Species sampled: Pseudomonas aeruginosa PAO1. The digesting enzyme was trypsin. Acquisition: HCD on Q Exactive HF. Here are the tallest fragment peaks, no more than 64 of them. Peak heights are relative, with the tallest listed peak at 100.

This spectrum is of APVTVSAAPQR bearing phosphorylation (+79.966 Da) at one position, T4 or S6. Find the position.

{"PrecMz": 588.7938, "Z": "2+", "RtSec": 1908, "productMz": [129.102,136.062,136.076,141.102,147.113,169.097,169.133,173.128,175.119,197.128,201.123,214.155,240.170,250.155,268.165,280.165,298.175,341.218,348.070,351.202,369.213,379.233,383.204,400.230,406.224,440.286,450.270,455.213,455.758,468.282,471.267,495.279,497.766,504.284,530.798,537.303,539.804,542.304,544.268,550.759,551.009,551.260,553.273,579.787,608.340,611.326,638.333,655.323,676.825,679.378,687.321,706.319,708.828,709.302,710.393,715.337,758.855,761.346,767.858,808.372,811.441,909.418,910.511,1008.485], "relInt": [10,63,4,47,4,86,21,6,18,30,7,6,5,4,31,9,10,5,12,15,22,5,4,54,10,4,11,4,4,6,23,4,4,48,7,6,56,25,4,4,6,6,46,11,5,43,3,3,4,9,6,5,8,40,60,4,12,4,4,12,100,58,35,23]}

Answer: S6 (APVTVS(ph)AAPQR). b4 at 369.213, y6 at 709.302 and y7 at 808.372: consistent with S6, not with T4.

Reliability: 0.99
Annotated peaks: y1 (175.119), y3 (400.230), y4 (471.267), y5 (542.304), y6 (709.302), y7 (808.372), y8 (909.418), y8++ (455.213), y9 (1008.485), y10++ (553.273), b2 (169.097), b3 (268.165), b4 (369.213), b5 (468.282), b7 (706.319), y3-NH3 (383.204), y6-H3PO4 (611.326), y7-H3PO4 (710.393), y8-H3PO4 (811.441), y8-H3PO4++ (406.224), y9-H3PO4 (910.511), y9-H3PO4++ (455.758), y10-H3PO4++ (504.284), y10-H2O++ (544.268), b3-H2O (250.155), b4-H2O (351.202), b5-H2O (450.270), b6-H3PO4 (537.303), b7-H3PO4 (608.340), b8-H3PO4 (679.378), a2 (141.102), a3 (240.170), a4 (341.218), a5 (440.286), p-H3PO4++ (539.804), p-H2O++ (579.787), internal-PV-CO (169.133), internal-VT-CO (173.128), internal-PV (197.128), internal-VT (201.123), internal-PVT-H2O (280.165), internal-PVT (298.175)